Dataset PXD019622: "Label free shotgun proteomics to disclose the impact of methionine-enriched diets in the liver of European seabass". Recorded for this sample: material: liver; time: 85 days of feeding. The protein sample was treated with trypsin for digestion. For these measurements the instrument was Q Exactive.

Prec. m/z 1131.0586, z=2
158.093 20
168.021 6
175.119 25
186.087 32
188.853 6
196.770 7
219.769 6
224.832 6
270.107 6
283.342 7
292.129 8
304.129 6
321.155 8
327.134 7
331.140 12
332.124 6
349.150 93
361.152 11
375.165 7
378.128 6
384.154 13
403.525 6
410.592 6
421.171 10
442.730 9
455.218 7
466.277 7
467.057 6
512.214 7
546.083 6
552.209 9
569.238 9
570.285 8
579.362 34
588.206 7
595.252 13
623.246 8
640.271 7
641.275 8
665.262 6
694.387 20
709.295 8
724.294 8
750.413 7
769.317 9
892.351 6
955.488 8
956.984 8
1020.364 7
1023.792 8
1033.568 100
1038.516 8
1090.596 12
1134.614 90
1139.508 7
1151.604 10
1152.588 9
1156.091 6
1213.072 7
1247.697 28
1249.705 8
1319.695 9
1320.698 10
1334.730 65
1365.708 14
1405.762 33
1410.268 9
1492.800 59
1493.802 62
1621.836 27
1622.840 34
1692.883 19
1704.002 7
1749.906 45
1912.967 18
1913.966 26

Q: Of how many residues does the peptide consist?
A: Residue count: 20.

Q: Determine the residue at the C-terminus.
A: Arginine [R].

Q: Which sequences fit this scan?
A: NAYYGAESASITPLEDLYKR (99%)

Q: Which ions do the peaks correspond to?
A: a2 158.09, y1 175.12, b2 186.09, int. YGA 292.13, a3 321.16, int. YY 327.13, b3-H2O 331.14, b3-NH3 332.12, b3 349.15, int. YYG 384.15, int. YGAE 421.17, y3 466.28, b4 512.21, b5-NH3 552.21, b5 569.24, y4 579.36, b6-NH3 623.25, b6 640.27, y5 694.39, b7 769.32, y17^2+ 956.98, y8 1033.57, y18^2+ 1038.52, y9 1134.61, y10 1247.70, y11 1334.73, y12 1405.76, y13 1492.80, y13 isotope 1493.80, y14 1621.84, y14 isotope 1622.84, y15 1692.88, y16 1749.91, y17 1912.97, y17 isotope 1913.97

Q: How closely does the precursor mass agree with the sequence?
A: The theoretical value, m/z 1131.0579, yields a relative error of +0.6 ppm.

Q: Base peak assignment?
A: Assignment for m/z 1033.568: y8, i.e. the last 8 residues (PLEDLYKR), charge 1+.

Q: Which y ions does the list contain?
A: y1, y3, y4, y5, y8, y9, y10, y11, y12, y13, y14, y15, y16, y17 and y18.